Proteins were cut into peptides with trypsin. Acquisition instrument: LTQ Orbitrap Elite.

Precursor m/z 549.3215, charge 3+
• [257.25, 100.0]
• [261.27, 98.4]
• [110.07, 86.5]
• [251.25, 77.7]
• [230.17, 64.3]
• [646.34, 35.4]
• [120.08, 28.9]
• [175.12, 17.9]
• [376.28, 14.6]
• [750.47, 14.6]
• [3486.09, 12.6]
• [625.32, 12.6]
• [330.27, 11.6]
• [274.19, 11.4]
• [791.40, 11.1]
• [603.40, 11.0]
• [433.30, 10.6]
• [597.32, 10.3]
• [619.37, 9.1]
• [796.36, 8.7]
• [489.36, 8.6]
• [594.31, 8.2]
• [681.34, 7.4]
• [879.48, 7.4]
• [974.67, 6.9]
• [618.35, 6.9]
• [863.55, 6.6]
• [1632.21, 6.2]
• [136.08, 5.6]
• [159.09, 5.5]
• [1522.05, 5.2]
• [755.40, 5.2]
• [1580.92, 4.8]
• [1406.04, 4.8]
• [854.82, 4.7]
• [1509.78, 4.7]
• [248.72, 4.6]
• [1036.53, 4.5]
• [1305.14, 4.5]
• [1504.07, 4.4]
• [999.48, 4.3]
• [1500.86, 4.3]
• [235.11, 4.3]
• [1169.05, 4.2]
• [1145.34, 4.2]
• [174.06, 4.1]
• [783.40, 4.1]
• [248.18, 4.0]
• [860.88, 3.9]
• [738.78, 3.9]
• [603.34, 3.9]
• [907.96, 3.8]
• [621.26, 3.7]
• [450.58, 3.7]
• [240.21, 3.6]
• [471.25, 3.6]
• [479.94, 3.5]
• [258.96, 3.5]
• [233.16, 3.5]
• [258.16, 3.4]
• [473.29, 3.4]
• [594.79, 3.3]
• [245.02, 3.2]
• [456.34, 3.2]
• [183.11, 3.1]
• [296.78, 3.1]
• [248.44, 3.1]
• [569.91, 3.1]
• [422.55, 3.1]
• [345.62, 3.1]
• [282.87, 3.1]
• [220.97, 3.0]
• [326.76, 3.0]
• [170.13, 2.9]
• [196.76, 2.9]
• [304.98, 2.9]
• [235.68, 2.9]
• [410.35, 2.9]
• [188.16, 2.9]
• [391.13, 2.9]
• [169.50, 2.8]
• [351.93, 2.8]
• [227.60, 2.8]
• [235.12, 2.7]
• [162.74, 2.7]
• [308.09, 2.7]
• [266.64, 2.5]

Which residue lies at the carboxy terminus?
Lysine [K].

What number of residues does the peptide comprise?
9 residues long.

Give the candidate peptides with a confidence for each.
[+42.0106]-MDK[+229.1629]HLFNLK[+229.1629] (near certain, 99%)

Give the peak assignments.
{"110.07": "immonium H", "120.08": "immonium F", "174.06": "b1", "230.17": "tag ion", "376.28": "y1", "489.36": "y2", "603.40": "y3", "618.35": "a3", "646.34": "b3", "750.47": "y4", "755.40": "a4", "783.40": "b4", "863.55": "y5"}

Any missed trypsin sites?
1; cleavage was missed after K3.

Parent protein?
Charged multivesicular body protein 1 (MGAL_10B053576, A0A8B6DN04), residues 1 to 9.